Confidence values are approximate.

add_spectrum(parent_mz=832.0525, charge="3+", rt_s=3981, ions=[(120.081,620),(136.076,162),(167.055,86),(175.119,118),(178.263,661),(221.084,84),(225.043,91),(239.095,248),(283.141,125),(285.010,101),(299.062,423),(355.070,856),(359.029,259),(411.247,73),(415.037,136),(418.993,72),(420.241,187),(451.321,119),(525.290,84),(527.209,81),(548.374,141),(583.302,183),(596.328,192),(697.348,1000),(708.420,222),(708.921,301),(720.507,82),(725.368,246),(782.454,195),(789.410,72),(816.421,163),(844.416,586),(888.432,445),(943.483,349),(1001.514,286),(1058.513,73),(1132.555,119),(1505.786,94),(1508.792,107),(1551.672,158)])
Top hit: (tmtpro)-DYNFVN(deam)GSC(cam)MLYEANHVR (confidence 98%)
Mods: a TMTpro tag on the N-terminus, deamidation on N6 and carbamidomethylation on C9 | Share of listed intensity explained: 53% | Backbone bonds with an ion: 14 of 17 | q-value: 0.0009 | Measured neutral mass: 2493.136 Da | Residues whose order the peaks leave open: G7-C9, H16-V17
Fragment assignments: 120.081 (immonium F) | 136.076 (immonium Y) | 175.119 (y1+) | 411.247 (y3+) | 420.241 (b1+) | 525.290 (y4+) | 583.302 (b2+) | 596.328 (y5+) | 697.348 (b3+) | 725.368 (y6+) | 816.421 (a4+) | 844.416 (b4+) | 888.432 (y7+) | 943.483 (b5+) | 1001.514 (y8+) | 1058.513 (b6+) | 1132.555 (y9+) | 1551.672 (y13+)

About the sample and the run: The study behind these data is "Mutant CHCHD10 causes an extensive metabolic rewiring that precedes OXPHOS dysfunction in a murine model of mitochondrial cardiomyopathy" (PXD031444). Biological source: Mus musculus. Recorded for this sample: material: heart. Enzymatic digestion was performed using trypsin. Tandem mass spectra were obtained on Orbitrap Fusion Lumos by means of HCD fragmentation.